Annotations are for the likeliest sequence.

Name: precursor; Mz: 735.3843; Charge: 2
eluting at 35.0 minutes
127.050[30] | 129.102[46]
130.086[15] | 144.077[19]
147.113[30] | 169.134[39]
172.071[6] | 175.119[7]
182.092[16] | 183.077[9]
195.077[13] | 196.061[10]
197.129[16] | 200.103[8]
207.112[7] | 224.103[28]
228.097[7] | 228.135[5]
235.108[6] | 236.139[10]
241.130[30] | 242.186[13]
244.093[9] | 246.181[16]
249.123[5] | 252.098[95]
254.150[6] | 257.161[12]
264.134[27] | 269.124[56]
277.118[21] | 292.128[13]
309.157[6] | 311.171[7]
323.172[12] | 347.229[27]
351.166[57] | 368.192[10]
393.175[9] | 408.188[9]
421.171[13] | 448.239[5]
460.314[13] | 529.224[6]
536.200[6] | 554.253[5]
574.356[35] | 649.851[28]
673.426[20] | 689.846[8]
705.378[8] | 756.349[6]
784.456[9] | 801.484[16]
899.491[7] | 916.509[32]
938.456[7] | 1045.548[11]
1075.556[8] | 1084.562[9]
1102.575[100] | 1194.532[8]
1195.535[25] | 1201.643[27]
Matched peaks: 147.113 is y(1) +K; 246.181 is y(2) +V; 347.229 is y(3) +T; 460.314 is y(4) +L; 574.356 is y(5) +N; 673.426 is y(6) +V; 801.484 is y(7) +Q; 916.509 is y(8) +D; 1045.548 is y(9) +E; 1102.575 is y(10) +G; 1201.643 is y(11) +V; 649.851 is y(12)^2+ +P; 172.071 is b(1) +(cam)-N; 269.124 is b(2) +P; 368.192 is b(3) +V; 554.253 is b(5) +GE; 129.102 is y(1)-H2O; 130.086 is y(1)-NH3; 784.456 is y(7)-NH3; 899.491 is y(8)-NH3; 1084.562 is y(10)-H2O; 252.098 is b(2)-NH3; 351.166 is b(3)-NH3; 408.188 is b(4)-NH3; 144.077 is a(1); 241.130 is a(2); 169.134 is PV-CO internal; 197.129 is PV internal; 228.135 is QV internal; 244.093 is DQ internal; 254.150 is PVG internal
Peptide matches: {"(cam)-NPVGEDQVNLTVK": 0.60}
Neutral mass: 1468.754 Da

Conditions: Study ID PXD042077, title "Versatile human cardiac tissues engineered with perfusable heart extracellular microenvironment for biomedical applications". The biological source of the sample is Sus scrofa domesticus. The sample: material: decellularized heart extracellular matrix hydrogel. Peptides were produced with trypsin as the protease. Instrument: Q Exactive HF, HCD.